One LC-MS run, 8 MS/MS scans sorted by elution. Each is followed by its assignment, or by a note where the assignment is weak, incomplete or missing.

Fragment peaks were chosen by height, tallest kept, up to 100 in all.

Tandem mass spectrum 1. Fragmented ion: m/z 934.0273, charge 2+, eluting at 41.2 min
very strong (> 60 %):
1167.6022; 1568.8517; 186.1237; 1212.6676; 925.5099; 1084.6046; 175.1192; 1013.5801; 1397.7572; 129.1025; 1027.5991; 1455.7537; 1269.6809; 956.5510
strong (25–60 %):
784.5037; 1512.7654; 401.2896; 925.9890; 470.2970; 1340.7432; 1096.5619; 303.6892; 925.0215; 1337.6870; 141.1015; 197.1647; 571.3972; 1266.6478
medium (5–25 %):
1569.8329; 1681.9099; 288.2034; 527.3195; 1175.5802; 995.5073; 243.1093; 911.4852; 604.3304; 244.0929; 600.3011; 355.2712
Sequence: (cam)-KLLDQGQAGDNVGILLR
Probability correct: 40%
Other contenders: KLLDQGQAGD(cam)NVGILLR, probability 15%; K(cam)LLDQGQAGDNVGILLR, probability 10%; KLLD(cam)QGQAGDNVGILLR, probability 5%
Observed mass: 1866.040 Da
Annotated peaks (top candidate): 1568.8517: y15, 186.1237: b1, 1212.6676: y12, 925.5099: prec-NH3++, 175.1192: y1, 1027.5991: y10, 1455.7537: y14, 956.5510: y9, 784.5037: y7, 401.2896: y3, 1340.7432: y13, 925.0215: prec-H2O++, 571.3972: y5, 1681.9099: y16, 288.2034: y2, 527.3195: b4, 911.4852: b8, 244.0929: internal-DQ

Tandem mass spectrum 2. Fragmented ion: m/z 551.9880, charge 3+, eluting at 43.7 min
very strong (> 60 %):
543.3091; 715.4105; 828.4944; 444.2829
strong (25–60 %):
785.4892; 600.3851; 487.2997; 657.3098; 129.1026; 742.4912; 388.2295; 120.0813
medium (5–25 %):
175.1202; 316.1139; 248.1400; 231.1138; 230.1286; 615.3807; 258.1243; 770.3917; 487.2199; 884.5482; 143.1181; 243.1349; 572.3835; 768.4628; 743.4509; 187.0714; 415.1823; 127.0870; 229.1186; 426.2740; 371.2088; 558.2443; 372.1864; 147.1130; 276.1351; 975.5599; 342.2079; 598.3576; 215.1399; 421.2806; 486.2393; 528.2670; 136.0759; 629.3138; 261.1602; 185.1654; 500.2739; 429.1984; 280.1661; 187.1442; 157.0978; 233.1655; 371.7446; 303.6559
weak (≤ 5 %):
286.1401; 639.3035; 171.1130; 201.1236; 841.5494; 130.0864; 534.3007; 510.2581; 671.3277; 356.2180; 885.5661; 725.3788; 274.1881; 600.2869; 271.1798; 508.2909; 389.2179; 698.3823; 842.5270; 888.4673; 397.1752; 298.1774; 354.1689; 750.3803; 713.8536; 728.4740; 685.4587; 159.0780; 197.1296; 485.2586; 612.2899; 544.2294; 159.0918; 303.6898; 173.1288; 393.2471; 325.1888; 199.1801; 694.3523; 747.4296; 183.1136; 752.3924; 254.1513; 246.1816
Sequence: VGEEIEIVGIK(carb)PTVK
Probability correct: 90%
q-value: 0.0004
Observed mass: 1652.942 Da
Annotated peaks: 444.2829: y4, 785.4892: y7, 657.3098: b6, 129.1026: a2, 316.1139: internal-GEE, 615.3807: y5, 770.3917: b7, 768.4628: y7-NH3, 415.1823: b4, 426.2740: y4-H2O, 147.1130: y1, 598.3576: y5-NH3, 528.2670: b5, 629.3138: a6, 500.2739: a5, 429.1984: internal-GEEI, 280.1661: internal-PTV-H2O, 157.0978: b2, 286.1401: b3, 639.3035: b6-H2O, 130.0864: y1-NH3, 510.2581: b5-H2O, 356.2180: internal-IEI, 397.1752: b4-H2O, 298.1774: internal-PTV, 728.4740: y6, 485.2586: internal-EIEI, 393.2471: y7++, 246.1816: y2

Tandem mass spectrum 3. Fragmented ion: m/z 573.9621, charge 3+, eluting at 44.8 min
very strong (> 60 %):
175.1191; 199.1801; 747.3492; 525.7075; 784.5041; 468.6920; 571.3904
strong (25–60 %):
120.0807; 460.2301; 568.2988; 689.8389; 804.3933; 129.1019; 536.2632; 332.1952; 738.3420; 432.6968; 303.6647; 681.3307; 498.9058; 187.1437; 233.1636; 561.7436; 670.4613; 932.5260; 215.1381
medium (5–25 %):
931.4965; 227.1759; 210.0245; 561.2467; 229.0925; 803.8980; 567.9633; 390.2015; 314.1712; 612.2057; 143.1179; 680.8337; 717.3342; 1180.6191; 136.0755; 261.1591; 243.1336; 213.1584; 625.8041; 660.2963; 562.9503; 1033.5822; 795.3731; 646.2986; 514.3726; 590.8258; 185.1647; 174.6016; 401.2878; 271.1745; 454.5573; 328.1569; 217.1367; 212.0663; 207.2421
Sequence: LLDQGQAGDNVGILLR with a calcium ion in place of two protons (+37.947 Da); the site is not settled
Probability correct: 90%
Observed mass: 1718.864 Da
Annotated peaks: 175.1191: y1, 199.1801: a2, 747.3492: y14++, 784.5041: y7, 571.3904: y5, 460.2301: y13+++, 689.8389: y13++, 536.2632: y15+++, 738.3420: y14-H2O++, 681.3307: y13-NH3++, 670.4613: y6, 227.1759: b2, 803.8980: y15++, 567.9633: prec-H2O+++, 680.8337: y13-H2O++, 514.3726: y4, 401.2878: y3, 271.1745: y2-NH3

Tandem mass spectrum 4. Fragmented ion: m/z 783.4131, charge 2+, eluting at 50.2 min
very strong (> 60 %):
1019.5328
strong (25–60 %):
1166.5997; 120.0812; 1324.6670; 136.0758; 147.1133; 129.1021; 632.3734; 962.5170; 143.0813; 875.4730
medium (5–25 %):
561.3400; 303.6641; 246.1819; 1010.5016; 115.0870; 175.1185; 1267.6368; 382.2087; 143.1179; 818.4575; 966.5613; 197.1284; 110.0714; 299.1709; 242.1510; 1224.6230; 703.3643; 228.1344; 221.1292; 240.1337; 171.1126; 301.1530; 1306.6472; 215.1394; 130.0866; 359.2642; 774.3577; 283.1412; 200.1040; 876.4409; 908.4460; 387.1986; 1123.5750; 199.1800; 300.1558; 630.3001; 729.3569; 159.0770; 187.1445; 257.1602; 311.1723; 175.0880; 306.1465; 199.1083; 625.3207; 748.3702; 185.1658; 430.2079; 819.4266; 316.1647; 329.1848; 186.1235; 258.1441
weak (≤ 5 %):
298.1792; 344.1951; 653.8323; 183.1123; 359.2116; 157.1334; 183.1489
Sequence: AAVGTFGSGWAW(ox)LVK
Probability correct: 90%
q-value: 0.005
Observed mass: 1564.812 Da
Annotated peaks: 1019.5328: y9, 1166.5997: y10, 120.0812: immonium F, 1324.6670: y12, 147.1133: y1, 129.1021: y1-H2O, 632.3734: y5, 962.5170: y8, 143.0813: b2, 875.4730: y7, 561.3400: y4, 246.1819: y2, 115.0870: a2, 1267.6368: y11, 382.2087: b5-H2O, 143.1179: internal-AV-CO, 818.4575: y6, 299.1709: b4, 242.1510: b3, 703.3643: y13-H2O++, 228.1344: internal-AVG, 240.1337: internal-VGT-H2O, 171.1126: internal-AV, 1306.6472: y12-H2O, 130.0866: y1-NH3, 359.2642: y3, 159.0770: internal-GT, 306.1465: internal-GTF, 625.3207: y11-H2O++, 748.3702: b9, 316.1647: internal-W(ox)L, 329.1848: internal-AVGT, 258.1441: internal-VGT, 653.8323: y12-H2O++

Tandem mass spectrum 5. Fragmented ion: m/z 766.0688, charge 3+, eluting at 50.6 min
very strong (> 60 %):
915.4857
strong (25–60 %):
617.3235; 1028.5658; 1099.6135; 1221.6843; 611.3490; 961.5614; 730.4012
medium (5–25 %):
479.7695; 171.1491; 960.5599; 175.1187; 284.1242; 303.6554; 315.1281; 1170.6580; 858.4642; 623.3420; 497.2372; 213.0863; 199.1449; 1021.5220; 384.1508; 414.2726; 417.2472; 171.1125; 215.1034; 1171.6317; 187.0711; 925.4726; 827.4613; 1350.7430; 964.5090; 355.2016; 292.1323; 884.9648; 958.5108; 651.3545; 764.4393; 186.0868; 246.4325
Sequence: unknown
Observed mass: 2295.185 Da

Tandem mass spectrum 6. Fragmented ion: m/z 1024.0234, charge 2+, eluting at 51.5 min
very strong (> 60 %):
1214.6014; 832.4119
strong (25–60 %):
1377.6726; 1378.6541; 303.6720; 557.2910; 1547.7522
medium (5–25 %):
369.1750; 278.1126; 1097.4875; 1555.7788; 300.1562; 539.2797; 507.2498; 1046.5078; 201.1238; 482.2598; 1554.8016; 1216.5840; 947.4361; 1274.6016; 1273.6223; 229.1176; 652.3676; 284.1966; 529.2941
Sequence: no peptide assigned
Observed mass: 2046.032 Da

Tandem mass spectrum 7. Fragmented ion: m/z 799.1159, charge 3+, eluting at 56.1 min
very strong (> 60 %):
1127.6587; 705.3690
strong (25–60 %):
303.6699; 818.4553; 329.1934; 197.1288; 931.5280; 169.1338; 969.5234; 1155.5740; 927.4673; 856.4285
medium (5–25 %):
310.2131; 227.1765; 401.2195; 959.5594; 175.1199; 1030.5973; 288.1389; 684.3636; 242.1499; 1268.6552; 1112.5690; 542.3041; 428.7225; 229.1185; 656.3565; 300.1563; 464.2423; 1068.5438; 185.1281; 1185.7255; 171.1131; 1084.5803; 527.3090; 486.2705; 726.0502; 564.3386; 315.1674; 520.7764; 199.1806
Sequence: HFK(carb)SIAEAIDLPVILYNVPGR
Probability correct: 75%
Other contenders: (carb)-HFKSIAEAIDLPVILYNVPGR, probability 10%
Protein match: 4-hydroxy-tetrahydrodipicolinate synthase (dapA, A0A119UPL4)
Observed mass: 2394.326 Da
Annotated peaks (top candidate): 1127.6587: y10, 705.3690: y6, 818.4553: y7, 329.1934: y3, 197.1288: internal-PV, 931.5280: y8, 169.1338: internal-PV-CO, 1155.5740: b10, 927.4673: b8, 856.4285: b7, 310.2131: internal-LPV, 227.1765: internal-IL, 401.2195: y7-NH3++, 175.1199: y1, 1030.5973: y9, 1268.6552: b11, 542.3041: y5, 428.7225: b7++, 229.1185: internal-ID, 656.3565: b5, 300.1563: internal-AID, 464.2423: b8++, 185.1281: internal-IA, 564.3386: y10++, 520.7764: b9++, 199.1806: internal-IL-CO

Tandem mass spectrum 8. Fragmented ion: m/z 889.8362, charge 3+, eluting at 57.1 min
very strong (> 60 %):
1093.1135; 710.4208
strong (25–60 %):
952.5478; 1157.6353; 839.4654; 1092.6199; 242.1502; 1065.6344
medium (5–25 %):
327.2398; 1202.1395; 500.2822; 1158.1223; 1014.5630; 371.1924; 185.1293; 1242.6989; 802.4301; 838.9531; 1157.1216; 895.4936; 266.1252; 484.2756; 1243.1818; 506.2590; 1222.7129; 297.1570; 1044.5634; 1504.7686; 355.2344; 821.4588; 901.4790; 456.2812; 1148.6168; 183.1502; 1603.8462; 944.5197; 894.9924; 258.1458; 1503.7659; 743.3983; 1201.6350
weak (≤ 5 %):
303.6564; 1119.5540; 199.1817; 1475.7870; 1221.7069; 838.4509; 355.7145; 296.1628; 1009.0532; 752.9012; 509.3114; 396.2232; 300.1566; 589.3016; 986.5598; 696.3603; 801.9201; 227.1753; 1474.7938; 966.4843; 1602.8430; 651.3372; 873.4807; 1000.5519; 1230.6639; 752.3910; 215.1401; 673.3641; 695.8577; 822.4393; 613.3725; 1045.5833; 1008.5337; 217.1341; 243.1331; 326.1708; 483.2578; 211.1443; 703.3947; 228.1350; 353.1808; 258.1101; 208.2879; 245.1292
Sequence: not identified
Observed mass: 2666.487 Da

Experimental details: Sample from Burkholderia sp. H5.7(2011). Conditions of this sample: strain: SRS-46; genome: SAMN08567954; material: cells; treatment: uranyl nitrate; dose: 1000 µM uranium; time: 1 day; medium: 4 M medium with 0.04% yeast extract. Digested with trypsin. The instrument in this experiment was Q Exactive.